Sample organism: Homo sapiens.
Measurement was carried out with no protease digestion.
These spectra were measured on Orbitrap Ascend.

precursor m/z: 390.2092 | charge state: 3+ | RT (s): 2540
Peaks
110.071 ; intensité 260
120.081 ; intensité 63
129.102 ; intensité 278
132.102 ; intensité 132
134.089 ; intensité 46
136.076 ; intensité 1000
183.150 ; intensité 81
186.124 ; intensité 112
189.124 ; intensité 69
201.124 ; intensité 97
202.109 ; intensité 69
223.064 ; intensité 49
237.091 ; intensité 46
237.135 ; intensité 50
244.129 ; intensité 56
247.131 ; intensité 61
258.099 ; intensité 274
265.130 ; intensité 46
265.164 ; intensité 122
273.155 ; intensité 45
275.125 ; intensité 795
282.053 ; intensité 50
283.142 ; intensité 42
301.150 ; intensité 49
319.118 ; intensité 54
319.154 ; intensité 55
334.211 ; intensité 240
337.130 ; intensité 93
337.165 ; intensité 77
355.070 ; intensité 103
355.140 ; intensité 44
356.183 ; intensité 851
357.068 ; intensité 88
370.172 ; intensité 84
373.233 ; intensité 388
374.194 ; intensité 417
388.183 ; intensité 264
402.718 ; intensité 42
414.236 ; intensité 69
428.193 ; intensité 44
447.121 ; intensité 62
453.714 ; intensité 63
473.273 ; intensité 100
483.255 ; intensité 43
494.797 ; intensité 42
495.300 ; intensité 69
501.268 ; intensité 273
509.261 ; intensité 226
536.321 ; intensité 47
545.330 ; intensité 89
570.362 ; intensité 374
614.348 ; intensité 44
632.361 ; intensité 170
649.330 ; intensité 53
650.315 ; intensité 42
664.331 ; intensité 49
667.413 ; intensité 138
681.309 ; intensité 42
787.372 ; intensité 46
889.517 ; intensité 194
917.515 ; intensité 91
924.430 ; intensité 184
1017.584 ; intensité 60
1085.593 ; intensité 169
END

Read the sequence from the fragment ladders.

The 3+ precursor at m/z 390.2092 corresponds to a neutral mass of 1167.606 Da.

y series read C-terminus first; origin at water plus a proton (19.018):
y1 132.102: +113.084 = L/I
y? 545.330: +413.228 = a stretch that the mass alone does not identify
y? 632.361: +87.031 = S
Gap from the last y ion to MH+: 536.25 = a stretch that the mass alone does not identify

With a proton (1.007) as the starting point, the b ladder from the N-terminus reads:
b2 275.125: +274.118 = a gap consistent with H + H
b3 374.194: +99.069 = V
b? 681.309: +307.115 = a stretch that the mass alone does not identify
b? 924.430: +243.121 = a gap that fits D + K, or R + S (order open)
From the final b ion to the full peptide (MH+, water subtracted): 226.17 = a gap consistent with L/I + L/I

b 374.194 plus y 632.361 differs from the neutral mass plus two protons by 163.07 = Y
b 681.309 plus y 545.330 differs from the neutral mass plus two protons by 57.02 = G
b 924.430 plus y 132.102 differs from the neutral mass plus two protons by 113.09 = L/I

From these steps alone: [274.118]VYSG[243.121]LL. Mass does not tell L from I, so L stands for either.

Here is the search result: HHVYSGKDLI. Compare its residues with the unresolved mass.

274.118: HH, 274.118 by calculation
243.121: KD, 243.122 by calculation
The whole peptide comes to 1167.604 Da, against 1167.606 measured.

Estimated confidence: confident
Labelled peaks: 110.071 (imm. H) | 132.102 (y1+) | 136.076 (imm. Y) | 186.124 (GK internal) | 237.135 (HV internal) | 244.129 (KD internal) | 247.131 (a2+) | 273.155 (SGK internal) | 275.125 (b2+) | 301.150 (GKD internal) | 356.183 (b3-H2O+) | 374.194 (b3+) | 388.183 (SGKD internal) | 414.236 (GKDL internal) | 453.714 (b8-H2O++) | 545.330 (y5+) | 614.348 (y6-H2O+) | 632.361 (y6+) | 681.309 (b6+) | 924.430 (b8+)